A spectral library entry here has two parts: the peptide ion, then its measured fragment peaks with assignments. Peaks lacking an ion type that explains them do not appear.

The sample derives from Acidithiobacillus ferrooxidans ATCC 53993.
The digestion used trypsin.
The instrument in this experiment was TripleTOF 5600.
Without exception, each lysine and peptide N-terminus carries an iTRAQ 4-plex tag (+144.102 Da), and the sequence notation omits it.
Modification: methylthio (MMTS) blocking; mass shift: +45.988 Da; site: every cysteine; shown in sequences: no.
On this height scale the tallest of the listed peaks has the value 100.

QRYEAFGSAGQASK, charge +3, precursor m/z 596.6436
```text
120.083: 27 (Imm-F);
291.219: 67 (y1);
361.188: 27 (b4²⁺);
378.249: 97 (y2);
412.238: 17 (b2-NH3);
429.273: 14 (b2);
449.283: 100 (y3);
470.241: 22 (b6²⁺);
542.271: 29 (b8²⁺);
560.316: 43 (y4-NH3);
575.301: 14 (b3-NH3);
577.347: 22 (y4);
617.333: 19 (y5-NH3);
634.358: 56 (y5);
693.381: 26 (a4);
704.346: 68 (b4-NH3);
705.394: 18 (y6);
721.372: 44 (b4);
764.413: 27 (a5);
775.378: 38 (b5-NH3);
792.409: 27 (b5);
939.483: 17 (b6);
996.504: 32 (b7);
1055.533: 37 (a8);
1065.517: 64 (b8-H2O);
1083.531: 21 (b8);
1154.556: 17 (b9);
1211.598: 30 (b10)
```
How sure: firm

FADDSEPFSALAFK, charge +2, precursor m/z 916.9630
```text
145.108: 27 (tag ion);
291.214: 53 (y1);
292.183: 26 (b1);
332.160: 15 (int. PFS);
363.214: 15 (b2);
438.285: 55 (y2);
478.237: 57 (b3);
509.322: 57 (y3);
593.267: 79 (b4);
622.399: 28 (y4);
662.278: 18 (b5-H2O);
680.294: 22 (b5);
693.433: 29 (y5);
780.465: 25 (y6);
791.324: 31 (b6-H2O);
809.341: 86 (b6);
1024.577: 100 (y8);
1053.482: 17 (b8);
1193.511: 22 (b10-H2O);
1211.517: 19 (b10);
1240.668: 35 (y10);
1324.621: 13 (b11);
1395.639: 17 (b12);
1470.702: 14 (y12);
1541.751: 28 (y13)
```
How sure: firm